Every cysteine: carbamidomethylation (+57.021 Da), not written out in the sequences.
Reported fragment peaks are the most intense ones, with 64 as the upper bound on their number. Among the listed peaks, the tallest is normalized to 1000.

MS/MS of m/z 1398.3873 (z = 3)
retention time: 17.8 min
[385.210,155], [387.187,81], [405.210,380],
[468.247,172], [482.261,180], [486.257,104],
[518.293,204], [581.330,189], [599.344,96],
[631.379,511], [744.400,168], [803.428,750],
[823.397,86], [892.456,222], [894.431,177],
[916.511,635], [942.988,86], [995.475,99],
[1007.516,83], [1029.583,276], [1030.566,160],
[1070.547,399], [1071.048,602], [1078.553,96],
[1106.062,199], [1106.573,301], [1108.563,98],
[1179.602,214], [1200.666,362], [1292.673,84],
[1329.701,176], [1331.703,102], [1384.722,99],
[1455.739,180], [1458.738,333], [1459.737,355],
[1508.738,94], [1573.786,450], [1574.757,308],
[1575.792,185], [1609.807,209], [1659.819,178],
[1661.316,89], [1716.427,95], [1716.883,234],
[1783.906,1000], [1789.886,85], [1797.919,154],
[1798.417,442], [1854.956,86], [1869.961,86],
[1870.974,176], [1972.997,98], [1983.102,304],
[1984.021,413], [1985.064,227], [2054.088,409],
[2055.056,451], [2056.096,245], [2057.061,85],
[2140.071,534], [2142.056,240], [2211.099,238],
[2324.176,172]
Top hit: VVGETIYLTAIQEDSHIIAPASTPIDEEGNILGDLIETR [99%]
Modified residues: none
Elemental formula: C184H298N46O65
Calculated monoisotopic mass: 4192.1427 Da
Share of listed intensity explained: 68%
Bond coverage: 19 of 38
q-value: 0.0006
Protein: Bifunctional DNA-directed RNA polymerase subunit beta-beta' (rpoBC, O25806)
Organism: Helicobacter pylori
What each peak is:
[385.210,155] = b4+, [387.187,81] = internal VGET, [405.210,380] = y3+,
[468.247,172] = b5-H2O+, [482.261,180] = ?, [486.257,104] = b5+,
[518.293,204] = y4+, [581.330,189] = b6-H2O+, [599.344,96] = b6+,
[631.379,511] = y5+, [744.400,168] = b7-H2O+, [803.428,750] = y7+,
[823.397,86] = ?, [892.456,222] = y16++, [894.431,177] = ?,
[916.511,635] = y8+, [942.988,86] = y17++, [995.475,99] = ?,
[1007.516,83] = ?, [1029.583,276] = y9+, [1030.566,160] = ?,
[1070.547,399] = y20++, [1071.048,602] = y20++ isotope, [1078.553,96] = ?,
[1106.062,199] = y21++, [1106.573,301] = y21++ isotope, [1108.563,98] = ?,
[1179.602,214] = ?, [1200.666,362] = y11+, [1292.673,84] = ?,
[1329.701,176] = y12+, [1331.703,102] = ?, [1384.722,99] = ?,
[1455.739,180] = ?, [1458.738,333] = y13+, [1459.737,355] = y13+ isotope,
[1508.738,94] = y28-NH3++, [1573.786,450] = y14+, [1574.757,308] = ?,
[1575.792,185] = ?, [1609.807,209] = ?, [1659.819,178] = y31++,
[1661.316,89] = ?, [1716.427,95] = ?, [1716.883,234] = ?,
[1783.906,1000] = y16+, [1789.886,85] = ?, [1797.919,154] = y33++,
[1798.417,442] = y33++ isotope, [1854.956,86] = ?, [1869.961,86] = b17+,
[1870.974,176] = b17+ isotope, [1972.997,98] = ?, [1983.102,304] = ?,
[1984.021,413] = ?, [1985.064,227] = ?, [2054.088,409] = b19+,
[2055.056,451] = ?, [2056.096,245] = ?, [2057.061,85] = ?,
[2140.071,534] = y20+, [2142.056,240] = ?, [2211.099,238] = y21+,
[2324.176,172] = y22+

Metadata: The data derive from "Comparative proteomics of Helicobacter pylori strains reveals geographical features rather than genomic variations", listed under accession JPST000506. Sample conditions: organism: Helicobacter pylori. Protease: trypsin.